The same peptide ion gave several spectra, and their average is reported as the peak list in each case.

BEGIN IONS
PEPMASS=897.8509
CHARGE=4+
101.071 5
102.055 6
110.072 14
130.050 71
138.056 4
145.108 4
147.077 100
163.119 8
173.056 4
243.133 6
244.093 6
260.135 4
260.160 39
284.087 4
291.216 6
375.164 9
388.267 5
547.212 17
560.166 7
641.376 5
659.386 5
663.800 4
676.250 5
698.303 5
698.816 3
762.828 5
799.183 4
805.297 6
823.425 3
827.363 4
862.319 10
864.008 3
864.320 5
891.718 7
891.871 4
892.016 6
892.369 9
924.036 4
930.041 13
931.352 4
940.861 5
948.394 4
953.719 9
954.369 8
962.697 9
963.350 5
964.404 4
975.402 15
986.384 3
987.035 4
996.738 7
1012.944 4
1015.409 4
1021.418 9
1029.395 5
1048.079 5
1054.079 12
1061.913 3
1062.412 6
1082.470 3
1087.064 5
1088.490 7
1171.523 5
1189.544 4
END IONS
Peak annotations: y1 147.08; y2 260.16; b1 260.14; b2 375.16; b4 547.21; b5 676.25; b6 805.30; b7 862.32; b8 975.40; b9 1088.49; b10 1189.54; b11(2+) 663.80; b15(2+) 940.86; b17(2+) 1061.91; b23(3+) 962.70; b24(3+) 986.38; b25(3+) 1029.40; y1-NH3 130.05; y2-NH3 243.13; b10-H2O 1171.52; b12-H3PO4(2+) 698.30; b13-H3PO4(2+) 762.83; b14-H3PO4(2+) 827.36; b15-H3PO4(2+) 891.87; b17-H3PO4(2+) 1012.94; internal DG 173.06; internal QD 244.09; Q immonium 101.07; E immonium 102.06; H immonium 110.07; tag ion 145.11; b12-H3PO4(2+) isotope 698.82; b15-H3PO4(2+) isotope 892.37; b17(2+) isotope 1062.41
Peptide candidates:
- [iTRAQ4plex]-DDGDEEGLLTHS[Phospho]EEELEHS[Phospho]QDTDAEDGALQ	weak, 60%
- [iTRAQ4plex]-DDGDEEGLLTHS[Phospho]EEELEHSQDT[Phospho]DAEDGALQ	very weak, 35%
From protein: RNA-binding protein Raly (Raly, Q64012) | Species: Mus musculus

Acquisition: Species of origin: Mus musculus. Fragmentation: HCD.